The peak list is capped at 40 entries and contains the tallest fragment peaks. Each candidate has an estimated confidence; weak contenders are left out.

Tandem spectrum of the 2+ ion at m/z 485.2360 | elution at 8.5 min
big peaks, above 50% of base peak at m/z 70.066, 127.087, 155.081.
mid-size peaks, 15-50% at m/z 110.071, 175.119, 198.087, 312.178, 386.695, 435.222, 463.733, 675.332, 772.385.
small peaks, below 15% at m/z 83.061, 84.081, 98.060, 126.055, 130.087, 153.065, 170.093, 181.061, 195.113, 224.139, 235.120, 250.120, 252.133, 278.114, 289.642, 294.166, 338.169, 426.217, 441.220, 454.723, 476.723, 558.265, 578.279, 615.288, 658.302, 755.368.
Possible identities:
1. (+43.01)-GPPPHEHR, 99%
PTMs: carbamylation on the N-terminus
Intensity explained: 66%
Protein match: Serine/threonine-protein phosphatase 1 regulatory subunit 10 (PPP1R10, Q96QC0)
Residues: 874-881
Species: Homo sapiens
Order taken from the database: none
Interpreted peaks:
m/z 175.119: y1
m/z 312.178: y2
m/z 441.220: y3
m/z 578.279: y4
m/z 289.642: y4(2+)
m/z 675.332: y5
m/z 338.169: y5(2+)
m/z 772.385: y6
m/z 386.695: y6(2+)
m/z 435.222: y7(2+)
m/z 198.087: b2
m/z 294.166: y2-H2O
m/z 426.217: y7-H2O(2+)
m/z 170.093: a2
m/z 476.723: prec-NH3(2+)
m/z 195.113: int. PP
m/z 235.120: int. PH
m/z 558.265: int. PPPHE
m/z 70.066: imm(P)
m/z 110.071: imm(H)

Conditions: Sample from Homo sapiens. The peptides result from digestion with trypsin. The fragments were produced by HCD.